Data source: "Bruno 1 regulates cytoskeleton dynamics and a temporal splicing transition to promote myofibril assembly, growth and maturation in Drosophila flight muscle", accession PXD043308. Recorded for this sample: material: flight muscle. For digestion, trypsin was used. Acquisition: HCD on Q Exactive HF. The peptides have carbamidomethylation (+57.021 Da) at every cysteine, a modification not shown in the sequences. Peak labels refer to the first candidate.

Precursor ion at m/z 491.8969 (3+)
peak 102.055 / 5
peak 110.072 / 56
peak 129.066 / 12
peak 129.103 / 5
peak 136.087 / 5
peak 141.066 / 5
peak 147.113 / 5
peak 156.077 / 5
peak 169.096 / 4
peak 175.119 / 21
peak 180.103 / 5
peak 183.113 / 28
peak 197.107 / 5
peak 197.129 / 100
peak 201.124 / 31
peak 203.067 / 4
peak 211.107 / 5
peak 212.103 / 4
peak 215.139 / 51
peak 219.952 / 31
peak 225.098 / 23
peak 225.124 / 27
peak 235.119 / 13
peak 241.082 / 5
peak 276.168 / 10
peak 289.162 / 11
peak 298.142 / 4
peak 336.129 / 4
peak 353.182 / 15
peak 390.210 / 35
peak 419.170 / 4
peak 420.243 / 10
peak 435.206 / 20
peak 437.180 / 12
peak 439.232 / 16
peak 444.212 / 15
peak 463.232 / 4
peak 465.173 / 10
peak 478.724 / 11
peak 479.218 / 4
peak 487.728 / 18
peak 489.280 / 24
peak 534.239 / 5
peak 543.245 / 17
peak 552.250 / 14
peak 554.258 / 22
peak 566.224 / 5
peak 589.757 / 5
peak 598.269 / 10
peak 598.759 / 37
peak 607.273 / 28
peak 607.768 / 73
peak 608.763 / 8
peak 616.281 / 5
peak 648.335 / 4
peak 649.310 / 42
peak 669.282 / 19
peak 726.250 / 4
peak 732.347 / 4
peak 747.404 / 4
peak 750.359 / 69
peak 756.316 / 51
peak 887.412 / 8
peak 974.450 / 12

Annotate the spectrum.
175.119	y1
289.162	y2
390.210	y3
489.280	y4
649.310	y5
750.359	y6
887.412	y7
444.212	y7^2+
974.450	y8
487.728	y8^2+
552.250	y9^2+
616.281	y10^2+
732.347	y6-H2O
435.206	y7-H2O^2+
478.724	y8-H2O^2+
479.218	y8-NH3^2+
543.245	y9-H2O^2+
607.273	y10-H2O^2+
607.768	y10-NH3^2+
225.124	b2-H2O
353.182	b3-H2O
102.055	a1
215.139	a2
183.113	internal VT-H2O
201.124	internal VT
225.098	internal SH
110.072	immonium H

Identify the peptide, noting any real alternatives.
- ELQESHTCVTNR - confident
Probable second peptide in the scan: EVSDDYTR (2+), giving y2 276.168, y3 439.232, y4 554.258, y5 669.282, y6 756.316